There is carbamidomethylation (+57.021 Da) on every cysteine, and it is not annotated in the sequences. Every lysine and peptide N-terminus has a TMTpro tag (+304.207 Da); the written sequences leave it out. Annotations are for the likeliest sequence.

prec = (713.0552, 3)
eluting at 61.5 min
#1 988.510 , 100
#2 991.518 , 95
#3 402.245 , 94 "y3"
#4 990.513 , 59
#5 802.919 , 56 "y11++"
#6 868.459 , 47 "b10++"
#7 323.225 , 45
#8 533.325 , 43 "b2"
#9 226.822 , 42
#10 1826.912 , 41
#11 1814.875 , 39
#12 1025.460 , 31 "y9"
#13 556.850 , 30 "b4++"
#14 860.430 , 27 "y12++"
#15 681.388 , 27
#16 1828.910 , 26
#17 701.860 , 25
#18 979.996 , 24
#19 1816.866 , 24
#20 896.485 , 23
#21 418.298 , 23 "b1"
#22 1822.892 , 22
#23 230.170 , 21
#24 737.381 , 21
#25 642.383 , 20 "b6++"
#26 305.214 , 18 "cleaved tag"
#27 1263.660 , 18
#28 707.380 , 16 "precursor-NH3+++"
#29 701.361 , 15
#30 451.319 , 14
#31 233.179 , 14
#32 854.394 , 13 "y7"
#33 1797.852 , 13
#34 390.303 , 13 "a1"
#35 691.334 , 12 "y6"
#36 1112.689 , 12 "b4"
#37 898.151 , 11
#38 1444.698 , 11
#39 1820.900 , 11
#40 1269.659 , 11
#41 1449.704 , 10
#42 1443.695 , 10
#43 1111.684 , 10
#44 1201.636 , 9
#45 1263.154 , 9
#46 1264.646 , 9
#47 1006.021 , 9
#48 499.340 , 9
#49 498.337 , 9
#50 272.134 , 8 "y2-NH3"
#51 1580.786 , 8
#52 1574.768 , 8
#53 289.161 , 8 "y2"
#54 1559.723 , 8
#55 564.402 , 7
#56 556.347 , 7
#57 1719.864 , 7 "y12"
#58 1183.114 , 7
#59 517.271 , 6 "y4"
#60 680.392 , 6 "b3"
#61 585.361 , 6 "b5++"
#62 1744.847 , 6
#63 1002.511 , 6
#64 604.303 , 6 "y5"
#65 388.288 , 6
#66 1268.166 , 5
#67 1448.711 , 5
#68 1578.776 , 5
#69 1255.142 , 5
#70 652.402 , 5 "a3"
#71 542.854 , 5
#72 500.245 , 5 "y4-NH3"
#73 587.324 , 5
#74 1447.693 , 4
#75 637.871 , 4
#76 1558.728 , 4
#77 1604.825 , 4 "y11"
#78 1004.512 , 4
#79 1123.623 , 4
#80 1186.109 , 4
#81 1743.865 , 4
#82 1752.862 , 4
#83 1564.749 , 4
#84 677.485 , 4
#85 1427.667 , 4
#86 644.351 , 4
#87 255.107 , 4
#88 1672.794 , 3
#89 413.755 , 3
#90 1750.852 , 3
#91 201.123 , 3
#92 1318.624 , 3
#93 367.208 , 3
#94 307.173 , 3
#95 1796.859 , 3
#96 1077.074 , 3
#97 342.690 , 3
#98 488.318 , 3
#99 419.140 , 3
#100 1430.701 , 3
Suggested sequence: IDFKGNYSSDLNR [firm]
Elemental formula: C82[13C]14H151N21[15N]4O29; Precursor mass error: -1.1 ppm; Bonds covered: 11 of 12; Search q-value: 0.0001; Observed mass: 2136.144 Da; Residues the ladder does not order: N12-R13

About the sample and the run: Proteins were digested with trypsin. The data come from Orbitrap Fusion Lumos.